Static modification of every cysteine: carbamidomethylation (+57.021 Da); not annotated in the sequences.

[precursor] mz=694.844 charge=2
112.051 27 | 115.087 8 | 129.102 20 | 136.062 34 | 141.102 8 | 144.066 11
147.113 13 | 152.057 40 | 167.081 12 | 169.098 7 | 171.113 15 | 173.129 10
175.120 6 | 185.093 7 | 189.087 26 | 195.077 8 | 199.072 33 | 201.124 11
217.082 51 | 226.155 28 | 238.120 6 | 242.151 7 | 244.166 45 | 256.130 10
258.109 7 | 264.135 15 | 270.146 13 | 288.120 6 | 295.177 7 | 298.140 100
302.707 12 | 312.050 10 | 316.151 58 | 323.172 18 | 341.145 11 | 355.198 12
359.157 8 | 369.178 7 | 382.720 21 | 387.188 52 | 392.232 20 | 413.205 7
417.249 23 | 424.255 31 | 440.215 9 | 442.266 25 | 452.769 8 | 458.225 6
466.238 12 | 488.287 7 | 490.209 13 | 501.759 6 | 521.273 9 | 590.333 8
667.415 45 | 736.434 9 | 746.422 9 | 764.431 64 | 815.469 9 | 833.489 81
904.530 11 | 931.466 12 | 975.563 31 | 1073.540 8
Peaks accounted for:
y1	147.113
y2	244.166
y4	442.266
y6	667.415
y8	931.466
y8 2+	466.238
y9 2+	501.759
y10	1073.540
b2	217.082
b3	316.151
b4	387.188
b5	458.225
y1-H2O	129.102
y2-H2O	226.155
y4-H2O	424.255
y7-H3PO4	736.434
y8-H3PO4	833.489
y8-H3PO4 2+	417.249
y9-H3PO4	904.530
y9-H3PO4 2+	452.769
y10-H3PO4	975.563
y10-H3PO4 2+	488.287
b2-H2O	199.072
b3-H2O	298.140
b4-H2O	369.178
b5-H2O	440.215
a2	189.087
int AP-CO	141.102
int AP	169.098
int VA	171.113
int TV-CO	173.129
int TV	201.124
int VAA	242.151
int PS(ph)PK	490.209
Best match: DTVAAPS(ph)PKPTPK
Probability correct: 99%
Modifications: phosphorylation on S7 | Theoretical neutral mass: 1387.6748 Da | Bonds covered: 8 of 12 | Precursor neutral mass: 1387.673 Da | Order not shown by the fragments: D1-T2, P6-S7, P8-K9, P10-T11

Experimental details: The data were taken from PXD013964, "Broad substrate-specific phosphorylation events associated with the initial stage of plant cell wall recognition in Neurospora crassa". The sample was prepared from Neurospora crassa. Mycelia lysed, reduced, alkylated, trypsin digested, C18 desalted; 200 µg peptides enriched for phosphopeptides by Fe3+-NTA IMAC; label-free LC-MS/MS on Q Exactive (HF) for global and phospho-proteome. Sample conditions: strain: FGSC 2489; genotype: wild type; medium: Vogel's salts, pre-grown on 2% sucrose; treatment: no carbon; time: 1 hour; extract: IMAC phosphopeptide enrichment.